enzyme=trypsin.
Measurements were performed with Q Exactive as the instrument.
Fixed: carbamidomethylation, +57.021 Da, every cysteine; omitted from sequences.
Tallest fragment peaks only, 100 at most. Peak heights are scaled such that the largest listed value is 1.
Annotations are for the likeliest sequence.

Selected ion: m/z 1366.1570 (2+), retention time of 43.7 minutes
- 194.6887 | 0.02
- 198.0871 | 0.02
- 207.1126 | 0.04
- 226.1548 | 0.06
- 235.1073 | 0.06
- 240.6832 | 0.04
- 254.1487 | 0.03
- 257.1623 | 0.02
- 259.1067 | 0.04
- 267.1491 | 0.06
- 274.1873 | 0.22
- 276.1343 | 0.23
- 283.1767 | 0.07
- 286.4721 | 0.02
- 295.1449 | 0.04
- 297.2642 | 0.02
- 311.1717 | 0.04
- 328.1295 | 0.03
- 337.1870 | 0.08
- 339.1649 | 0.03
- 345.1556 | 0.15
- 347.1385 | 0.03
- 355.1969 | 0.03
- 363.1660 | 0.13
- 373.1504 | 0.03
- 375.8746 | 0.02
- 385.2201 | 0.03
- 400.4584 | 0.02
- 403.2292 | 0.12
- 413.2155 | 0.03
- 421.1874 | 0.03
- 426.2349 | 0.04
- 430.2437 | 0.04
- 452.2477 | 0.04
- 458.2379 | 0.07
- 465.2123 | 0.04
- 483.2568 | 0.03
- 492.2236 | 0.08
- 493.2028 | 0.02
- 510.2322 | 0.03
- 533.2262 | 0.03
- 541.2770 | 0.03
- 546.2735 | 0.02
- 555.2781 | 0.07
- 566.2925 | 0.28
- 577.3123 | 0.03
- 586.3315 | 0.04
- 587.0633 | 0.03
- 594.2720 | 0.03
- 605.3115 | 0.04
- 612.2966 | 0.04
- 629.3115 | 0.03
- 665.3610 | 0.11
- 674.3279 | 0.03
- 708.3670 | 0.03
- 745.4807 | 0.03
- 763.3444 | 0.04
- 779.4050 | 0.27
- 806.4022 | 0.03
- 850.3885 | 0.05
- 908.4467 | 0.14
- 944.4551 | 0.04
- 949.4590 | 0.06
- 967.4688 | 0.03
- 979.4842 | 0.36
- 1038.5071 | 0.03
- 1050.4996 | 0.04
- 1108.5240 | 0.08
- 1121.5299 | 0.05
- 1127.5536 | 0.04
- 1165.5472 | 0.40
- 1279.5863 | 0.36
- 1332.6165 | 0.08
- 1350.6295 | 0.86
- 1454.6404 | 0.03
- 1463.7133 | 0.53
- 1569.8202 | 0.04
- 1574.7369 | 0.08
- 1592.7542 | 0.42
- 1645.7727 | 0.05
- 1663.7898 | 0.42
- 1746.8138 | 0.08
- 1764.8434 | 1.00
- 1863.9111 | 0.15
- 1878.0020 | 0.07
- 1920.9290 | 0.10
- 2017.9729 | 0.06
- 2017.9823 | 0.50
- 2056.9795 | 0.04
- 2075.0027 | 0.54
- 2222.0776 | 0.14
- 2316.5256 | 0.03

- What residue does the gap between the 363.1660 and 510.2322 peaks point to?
  That is a gap of 147.0662, so it matches phenylalanine (F) (residue mass 147.0684).

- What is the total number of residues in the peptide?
  Its length is 25 residues.

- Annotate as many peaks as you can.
  274.1873 -> y2, 403.2292 -> y3, 566.2925 -> y4, 665.3610 -> y5, 779.4050 -> y6, 908.4467 -> y7, 979.4842 -> y8, 1108.5240 -> y9, 1165.5472 -> y10, 1279.5863 -> y11, 1350.6295 -> y12, 1463.7133 -> y13, 1592.7542 -> y14, 1663.7898 -> y15, 1764.8434 -> y16, 1863.9111 -> y17, 1920.9290 -> y18, 2017.9823 -> y19, 2075.0027 -> y20, 2222.0776 -> y21, 276.1343 -> b2, 363.1660 -> b3, 510.2322 -> b4, 967.4688 -> b9, 257.1623 -> y2-17, 385.2201 -> y3-18, 1332.6165 -> y12-18, 1574.7369 -> y14-18, 1645.7727 -> y15-18, 1746.8138 -> y16-18, 2056.9795 -> y20-18, 259.1067 -> b2-17, 345.1556 -> b3-18, 492.2236 -> b4-18, 493.2028 -> b4-17, 850.3885 -> b8-18, 949.4590 -> b9-18, 1050.4996 -> b10-18, 207.1126 -> internal-SF-28, 235.1073 -> internal-SF, 254.1487 -> internal-PGV, 267.1491 -> internal-FF-28, 295.1449 -> internal-FF, 311.1717 -> internal-GPGV, 355.1969 -> internal-PGVT, 426.2349 -> internal-PGVTA, 555.2781 -> internal-PGVTAE

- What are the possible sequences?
  1) FQSFFGPGVTAEIANGEAENVYEVR, probability 0.99

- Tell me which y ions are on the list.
  y2, y3, y4, y5, y6, y7, y8, y9, y10, y11, y12, y13, y14, y15, y16, y17, y18, y19, y20 and y21.

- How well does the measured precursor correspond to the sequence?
  The theoretical m/z is 1366.1536, which gives an error of +2.5 ppm.